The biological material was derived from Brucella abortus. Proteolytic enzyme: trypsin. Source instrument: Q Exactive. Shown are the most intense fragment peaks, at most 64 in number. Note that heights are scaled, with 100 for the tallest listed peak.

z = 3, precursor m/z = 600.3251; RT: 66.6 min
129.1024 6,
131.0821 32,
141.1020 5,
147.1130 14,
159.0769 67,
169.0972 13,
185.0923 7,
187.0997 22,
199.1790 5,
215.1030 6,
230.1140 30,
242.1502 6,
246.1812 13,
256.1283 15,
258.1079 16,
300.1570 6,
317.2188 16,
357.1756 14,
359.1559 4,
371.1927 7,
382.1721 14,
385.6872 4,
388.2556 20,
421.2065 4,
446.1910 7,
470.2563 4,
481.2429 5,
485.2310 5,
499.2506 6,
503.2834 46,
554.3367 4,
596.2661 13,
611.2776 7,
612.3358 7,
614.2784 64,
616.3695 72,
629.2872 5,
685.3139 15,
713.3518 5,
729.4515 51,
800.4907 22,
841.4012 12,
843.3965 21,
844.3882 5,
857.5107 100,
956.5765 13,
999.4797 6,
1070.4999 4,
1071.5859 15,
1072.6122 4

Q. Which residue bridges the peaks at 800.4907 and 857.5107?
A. The interval measures 57.0200 and matches glycine (G), residue mass 57.0215.

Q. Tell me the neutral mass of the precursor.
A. It is 1797.953 Da, since (m/z − 1.00728) × 3 gives that value.

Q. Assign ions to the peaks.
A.
147.1130	y1
246.1812	y2
317.2188	y3
388.2556	y4
503.2834	y5
616.3695	y6
729.4515	y7
800.4907	y8
857.5107	y9
956.5765	y10
159.0769	b2
230.1140	b3
485.2310	b6
629.2872	b8
843.3965	b10
999.4797	b12
1070.4999	b13
129.1024	y1-18
611.2776	b8-18
131.0821	a2
141.1020	int AP-28
169.0972	int AP
215.1030	int VD
242.1502	int GAI
256.1283	int PAS
258.1079	int DAA
300.1570	int LDA
357.1756	int DAAV
359.1559	int GSVD
371.1927	int VDVG
499.2506	int PASGSV

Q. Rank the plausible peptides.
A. {"SAAPASGSVDVGAILDAAVK": 0.99}